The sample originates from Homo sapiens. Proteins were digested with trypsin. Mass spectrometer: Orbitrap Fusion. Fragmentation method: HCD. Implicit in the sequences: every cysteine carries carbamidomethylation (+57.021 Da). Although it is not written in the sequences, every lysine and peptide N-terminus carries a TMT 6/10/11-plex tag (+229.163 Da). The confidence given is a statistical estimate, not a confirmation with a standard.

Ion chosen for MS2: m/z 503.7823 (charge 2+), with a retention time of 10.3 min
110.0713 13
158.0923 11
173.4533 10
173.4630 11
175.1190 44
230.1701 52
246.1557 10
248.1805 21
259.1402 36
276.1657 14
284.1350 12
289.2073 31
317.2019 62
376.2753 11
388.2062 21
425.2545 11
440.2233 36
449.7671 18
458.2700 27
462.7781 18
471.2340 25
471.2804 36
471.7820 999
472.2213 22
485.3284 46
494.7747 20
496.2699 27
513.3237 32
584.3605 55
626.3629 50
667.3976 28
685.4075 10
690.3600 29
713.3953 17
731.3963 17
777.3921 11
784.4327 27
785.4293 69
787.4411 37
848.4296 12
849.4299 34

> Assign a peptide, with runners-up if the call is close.
SPVAM[Oxidation]TR
Conf.: very high
Lower-ranked matches: nothing close

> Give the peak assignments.
175.12 = y1 | 276.17 = y2 | 690.36 = y6 | 317.20 = b1 | 513.32 = b3 | 584.36 = b4 | 731.40 = b5 | 158.09 = y1-NH3 | 259.14 = y2-NH3 | 626.36 = y6-CH4SO | 667.40 = b5-CH4SO | 289.21 = a1 | 485.33 = a3 | 471.78 = prec-CH4SO++ | 494.77 = prec-H2O++ | 230.17 = tag ion

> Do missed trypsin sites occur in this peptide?
Count: 0.

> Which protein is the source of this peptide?
Laminin subunit alpha-5 (LAMA5, O15230), residues 3673 to 3679.

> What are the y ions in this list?
y1, y2 and y6.

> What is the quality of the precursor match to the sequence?
We calculate m/z 503.7813, so the error is +2.0 ppm.